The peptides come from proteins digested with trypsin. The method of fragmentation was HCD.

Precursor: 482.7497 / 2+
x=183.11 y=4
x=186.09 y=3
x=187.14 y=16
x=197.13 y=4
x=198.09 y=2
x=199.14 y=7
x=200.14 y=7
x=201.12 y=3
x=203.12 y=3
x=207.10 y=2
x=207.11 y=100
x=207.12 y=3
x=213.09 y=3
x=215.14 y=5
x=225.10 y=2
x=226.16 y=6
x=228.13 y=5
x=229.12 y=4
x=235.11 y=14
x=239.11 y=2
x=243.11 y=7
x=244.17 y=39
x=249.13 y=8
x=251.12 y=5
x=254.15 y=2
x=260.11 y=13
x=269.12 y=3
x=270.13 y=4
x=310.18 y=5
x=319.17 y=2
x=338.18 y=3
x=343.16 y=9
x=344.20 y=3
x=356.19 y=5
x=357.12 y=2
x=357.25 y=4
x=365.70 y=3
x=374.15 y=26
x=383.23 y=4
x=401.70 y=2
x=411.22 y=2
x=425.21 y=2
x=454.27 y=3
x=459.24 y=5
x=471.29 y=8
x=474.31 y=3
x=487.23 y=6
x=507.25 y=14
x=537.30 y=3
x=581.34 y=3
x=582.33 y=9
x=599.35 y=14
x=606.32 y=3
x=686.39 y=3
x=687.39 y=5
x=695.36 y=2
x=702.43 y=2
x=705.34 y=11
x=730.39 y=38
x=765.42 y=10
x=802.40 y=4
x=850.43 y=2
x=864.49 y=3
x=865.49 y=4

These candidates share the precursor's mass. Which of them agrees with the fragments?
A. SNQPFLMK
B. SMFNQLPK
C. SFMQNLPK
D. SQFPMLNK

C: SFMQNLPK. b and y ions matched to peaks: 0 for A, 3 for B, 7 for C and 0 for D.

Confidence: secure
Identified fragments: 200.14 -> int NL-CO | 207.11 -> a2 | 226.16 -> y2-H2O | 228.13 -> int NL | 235.11 -> b2 | 243.11 -> int QN | 244.17 -> y2 | 260.11 -> int MQ | 356.19 -> int QNL | 357.25 -> y3 | 365.70 -> y6(2+) | 374.15 -> int MQN | 454.27 -> y4-NH3 | 471.29 -> y4 | 487.23 -> int MQNL | 582.33 -> y5-NH3 | 599.35 -> y5 | 730.39 -> y6